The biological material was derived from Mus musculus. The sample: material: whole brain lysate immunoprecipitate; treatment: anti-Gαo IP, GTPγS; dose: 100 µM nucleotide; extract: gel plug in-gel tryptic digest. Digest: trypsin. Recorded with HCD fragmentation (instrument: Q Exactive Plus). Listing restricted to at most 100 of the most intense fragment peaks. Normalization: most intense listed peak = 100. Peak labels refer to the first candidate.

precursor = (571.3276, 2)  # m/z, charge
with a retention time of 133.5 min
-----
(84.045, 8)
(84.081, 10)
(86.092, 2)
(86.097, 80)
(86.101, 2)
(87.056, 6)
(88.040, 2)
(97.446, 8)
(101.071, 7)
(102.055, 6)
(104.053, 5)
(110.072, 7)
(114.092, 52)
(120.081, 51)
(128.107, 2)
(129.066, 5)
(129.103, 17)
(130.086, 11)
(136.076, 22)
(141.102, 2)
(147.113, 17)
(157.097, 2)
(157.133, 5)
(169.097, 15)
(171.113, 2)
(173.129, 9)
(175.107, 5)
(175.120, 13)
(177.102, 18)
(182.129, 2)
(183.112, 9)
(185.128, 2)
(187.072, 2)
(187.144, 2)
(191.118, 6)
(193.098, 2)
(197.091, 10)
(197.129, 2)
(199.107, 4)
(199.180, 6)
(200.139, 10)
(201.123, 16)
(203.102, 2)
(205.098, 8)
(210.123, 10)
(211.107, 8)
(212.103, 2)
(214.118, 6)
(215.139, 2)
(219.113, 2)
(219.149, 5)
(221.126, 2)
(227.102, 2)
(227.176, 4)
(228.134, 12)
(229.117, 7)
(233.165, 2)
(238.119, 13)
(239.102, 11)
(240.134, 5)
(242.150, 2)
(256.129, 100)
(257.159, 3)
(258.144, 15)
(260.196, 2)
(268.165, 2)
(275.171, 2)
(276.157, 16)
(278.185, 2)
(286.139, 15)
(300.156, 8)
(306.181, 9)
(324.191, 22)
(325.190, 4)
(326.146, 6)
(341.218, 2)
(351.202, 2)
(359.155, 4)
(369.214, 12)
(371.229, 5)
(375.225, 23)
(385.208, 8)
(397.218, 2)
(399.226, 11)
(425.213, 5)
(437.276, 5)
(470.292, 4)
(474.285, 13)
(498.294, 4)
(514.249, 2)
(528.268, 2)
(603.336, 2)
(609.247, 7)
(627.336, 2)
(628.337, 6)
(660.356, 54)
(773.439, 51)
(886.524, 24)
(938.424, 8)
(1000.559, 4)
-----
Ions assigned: y1 +K (147.113) | y2 +E (276.157) | y3 +V (375.225) | y5 +EV (603.336) | y6 +G (660.356) | y7 +L (773.439) | y8 +I (886.524) | y9 +N (1000.559) | b2 +[Acetyl]-VN (256.129) | b3 +I (369.214) | y1-H2O (129.103) | y1-NH3 (130.086) | y2-H2O (258.144) | b2-H2O (238.119) | b2-NH3 (239.102) | b3-H2O (351.202) | a1 (114.092) | a2 (228.134) | a3 (341.218) | LG internal (171.113) | GE internal (187.072) | IL-CO internal (199.180) | EV-CO internal (201.123) | EV-H2O internal (211.107) | IL internal (227.176) | EV internal (229.117) | GEV internal (286.139) | LGE internal (300.156) | GEVV internal (385.208) | LGEV internal (399.226) | immonium E-H2O (84.045) | immonium K-NH3 (84.081) | immonium L/I (86.097) | immonium N (87.056) | immonium E (102.055)
ID: [Acetyl]-VNILGEVVEK - 0.80; or anything else - 0.20
Neutral mass: 1140.641 Da